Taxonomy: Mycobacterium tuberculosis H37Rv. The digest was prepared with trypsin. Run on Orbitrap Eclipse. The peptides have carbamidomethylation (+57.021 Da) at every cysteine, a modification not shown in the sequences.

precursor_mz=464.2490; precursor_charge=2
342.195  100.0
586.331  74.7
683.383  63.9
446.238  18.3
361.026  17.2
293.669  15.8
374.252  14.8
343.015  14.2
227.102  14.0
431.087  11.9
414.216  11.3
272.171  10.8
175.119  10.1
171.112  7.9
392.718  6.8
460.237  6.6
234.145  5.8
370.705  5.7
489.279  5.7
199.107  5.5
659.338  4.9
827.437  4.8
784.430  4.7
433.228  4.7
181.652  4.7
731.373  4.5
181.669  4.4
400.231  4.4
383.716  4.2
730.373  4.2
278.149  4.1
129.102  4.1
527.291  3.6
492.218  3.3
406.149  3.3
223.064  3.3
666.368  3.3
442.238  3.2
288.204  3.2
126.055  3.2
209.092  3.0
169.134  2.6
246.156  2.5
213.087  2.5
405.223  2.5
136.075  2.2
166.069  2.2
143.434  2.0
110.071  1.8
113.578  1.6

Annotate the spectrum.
{"y1": 175.119, "y2": 246.156, "y3": 374.252, "y4": 489.279, "y5": 586.331, "y5++": 293.669, "y6": 683.383, "y6++": 342.195, "y7": 784.430, "y7++": 392.718, "y7-H2O++": 383.716, "b2-H2O": 227.102, "int. TP-CO": 171.112, "int. TP": 199.107, "int. PD": 213.087}

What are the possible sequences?
(ac)-TTPPDKAR
Match probability: 0.99